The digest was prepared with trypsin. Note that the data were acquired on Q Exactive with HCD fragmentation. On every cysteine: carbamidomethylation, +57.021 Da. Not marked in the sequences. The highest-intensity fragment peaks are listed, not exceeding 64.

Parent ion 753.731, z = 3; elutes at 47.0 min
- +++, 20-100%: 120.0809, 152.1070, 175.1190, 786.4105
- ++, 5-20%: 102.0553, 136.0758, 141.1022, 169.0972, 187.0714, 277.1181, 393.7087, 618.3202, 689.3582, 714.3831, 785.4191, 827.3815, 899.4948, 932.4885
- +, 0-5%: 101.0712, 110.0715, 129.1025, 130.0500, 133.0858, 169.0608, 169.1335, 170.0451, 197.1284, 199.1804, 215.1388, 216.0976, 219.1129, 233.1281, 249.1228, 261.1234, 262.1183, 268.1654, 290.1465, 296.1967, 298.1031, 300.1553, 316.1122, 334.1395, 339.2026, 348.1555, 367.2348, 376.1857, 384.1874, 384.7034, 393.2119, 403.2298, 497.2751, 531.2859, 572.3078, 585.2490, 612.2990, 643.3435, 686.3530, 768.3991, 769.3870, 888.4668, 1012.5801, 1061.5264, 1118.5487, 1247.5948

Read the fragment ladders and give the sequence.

The precursor has m/z 753.731 and charge 3+, which gives a neutral mass of 2258.171 Da.

y ions read from the C-terminal end; the starting point is water plus a proton (19.018):
y1 175.1190: +156.1012 = R
y2 290.1465: +115.0275 = D
y3 403.2298: +113.0833 = L/I
y4 531.2859: +128.0561 = Q
y5 618.3202: +87.0343 = S
y6 689.3582: +71.0380 = A
y7 786.4105: +97.0523 = P
y8 899.4948: +113.0843 = L/I
y9 1012.5801: +113.0853 = L/I
Remainder from the last y ion to MH+: 1246.60 = residues not identified by this step

Stepping through the b ions from the N-terminus, beginning from a proton (1.007):
b2 277.1181: +276.1108 = maybe E + F; order not shown
b3 376.1857: +99.0676 = V
b? 572.3078: +196.1221 = maybe P + V; order not shown
b? 643.3435: +71.0357 = A
b? 714.3831: +71.0396 = A
b? 785.4191: +71.0360 = A
b? 932.4885: +147.0694 = F
b? 1061.5264: +129.0379 = E
b? 1118.5487: +57.0223 = G
b? 1247.5948: +129.0461 = E

What the steps support is [276.1108 Da]V[196.1221 Da]AAAFEGELLPASQLDR; they leave the rest open. Mass does not tell L from I, so L stands for either.

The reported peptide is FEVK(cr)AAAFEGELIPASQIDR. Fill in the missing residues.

FE weighs 276.111, for the gap of 276.1108.
K(cr) weighs 196.121, for the gap of 196.1221.
Total: 2258.158 Da calculated, 2258.171 Da from the precursor.

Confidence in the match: 90%
Ion assignments:
imm(Q) 101.07
imm(E) 102.06
imm(F) 120.08
internal-PA-CO 141.10
internal-EG-H2O 169.06
internal-PA 169.10
y1 175.12
internal-EG 187.07
internal-SQ 216.10
internal-AF 219.11
a2 249.12
internal-K(cr)A 268.17
b2 277.12
y2 290.15
internal-VK(cr) 296.20
internal-EGE-H2O 298.10
internal-GEL 300.16
internal-EGE 316.11
internal-FEG 334.14
internal-K(cr)AA 339.20
internal-AFE 348.16
internal-VK(cr)A 367.23
b3 376.19
internal-PASQ 384.19
b7-NH3^2+ 384.70
b7^2+ 393.21
y7^2+ 393.71
y3 403.23
internal-PASQI 497.28
y4 531.29
b4 572.31
internal-PASQID 612.30
y5 618.32
b5 643.34
y6 689.36
b6 714.38
b7-NH3 768.40
y7-NH3 769.39
b7 785.42
y7 786.41
y8 899.49
b8 932.49
y9 1012.58
b9 1061.53
b10 1118.55
b11 1247.59